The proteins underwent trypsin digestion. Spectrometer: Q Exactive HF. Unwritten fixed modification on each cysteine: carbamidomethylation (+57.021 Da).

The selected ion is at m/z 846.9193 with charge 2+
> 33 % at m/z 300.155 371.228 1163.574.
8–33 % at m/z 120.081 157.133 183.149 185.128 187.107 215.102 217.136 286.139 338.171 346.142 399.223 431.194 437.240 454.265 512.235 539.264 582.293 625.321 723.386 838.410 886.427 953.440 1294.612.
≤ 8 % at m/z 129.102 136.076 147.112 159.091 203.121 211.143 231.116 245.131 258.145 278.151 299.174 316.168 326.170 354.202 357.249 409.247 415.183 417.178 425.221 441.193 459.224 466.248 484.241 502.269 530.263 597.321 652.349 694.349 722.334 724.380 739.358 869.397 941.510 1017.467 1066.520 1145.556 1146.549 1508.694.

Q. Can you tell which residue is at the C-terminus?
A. Lysine (K)

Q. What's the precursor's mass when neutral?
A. Using (m/z − 1.00728) × 2, the mass is 1691.824 Da.

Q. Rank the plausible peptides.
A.
1. LADVMPIDDAINFMK (99%)

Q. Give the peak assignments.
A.
  120.081 immonium F
  129.102 y1-H2O
  147.112 y1
  157.133 a2
  183.149 internal PI-CO
  185.128 b2
  187.107 internal DV-CO
  203.121 internal VM-CO
  211.143 internal PI
  215.102 internal DV
  231.116 internal VM
  278.151 y2
  286.139 internal ADV
  300.155 b3
  326.170 internal PID
  346.142 internal DVM
  371.228 a4
  399.223 b4
  415.183 internal IDDA
  417.178 internal ADVM
  425.221 y3
  502.269 a5
  512.235 internal PIDDA
  530.263 b5
  539.264 y4
  582.293 y10(2+)
  625.321 internal PIDDAI
  652.349 y5
  723.386 y6
  838.410 y7
  953.440 y8
  1066.520 y9
  1145.556 y10-H2O
  1146.549 y10-NH3
  1163.574 y10
  1294.612 y11